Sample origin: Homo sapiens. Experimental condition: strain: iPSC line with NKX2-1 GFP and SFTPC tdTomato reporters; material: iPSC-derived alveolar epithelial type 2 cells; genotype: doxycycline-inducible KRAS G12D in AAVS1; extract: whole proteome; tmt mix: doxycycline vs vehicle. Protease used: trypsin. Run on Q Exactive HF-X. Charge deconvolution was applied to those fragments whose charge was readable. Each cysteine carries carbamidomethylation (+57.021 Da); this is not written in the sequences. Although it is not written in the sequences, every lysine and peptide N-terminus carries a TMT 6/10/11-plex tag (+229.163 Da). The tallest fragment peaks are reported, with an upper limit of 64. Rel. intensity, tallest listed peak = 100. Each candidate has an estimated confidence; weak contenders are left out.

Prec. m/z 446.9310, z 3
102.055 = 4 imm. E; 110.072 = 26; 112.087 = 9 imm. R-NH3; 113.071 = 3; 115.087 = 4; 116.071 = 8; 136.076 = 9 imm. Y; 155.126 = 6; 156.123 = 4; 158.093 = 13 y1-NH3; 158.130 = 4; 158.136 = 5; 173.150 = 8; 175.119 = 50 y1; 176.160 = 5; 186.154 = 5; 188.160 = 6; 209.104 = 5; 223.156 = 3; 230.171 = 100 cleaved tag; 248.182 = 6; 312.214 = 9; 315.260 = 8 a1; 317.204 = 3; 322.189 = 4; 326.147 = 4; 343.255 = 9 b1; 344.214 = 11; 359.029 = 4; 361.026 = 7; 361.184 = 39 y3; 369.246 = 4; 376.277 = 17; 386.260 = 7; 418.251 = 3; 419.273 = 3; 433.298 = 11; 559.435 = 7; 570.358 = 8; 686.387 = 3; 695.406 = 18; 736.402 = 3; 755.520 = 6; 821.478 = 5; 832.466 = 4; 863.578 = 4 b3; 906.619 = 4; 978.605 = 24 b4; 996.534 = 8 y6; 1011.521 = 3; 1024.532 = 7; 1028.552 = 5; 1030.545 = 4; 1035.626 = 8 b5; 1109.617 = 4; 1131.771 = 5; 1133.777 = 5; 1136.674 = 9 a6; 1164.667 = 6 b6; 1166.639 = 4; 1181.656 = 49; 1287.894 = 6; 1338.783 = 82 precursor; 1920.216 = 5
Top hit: IYKDGER (prob. 80%); or LYKDGER (prob. 10%)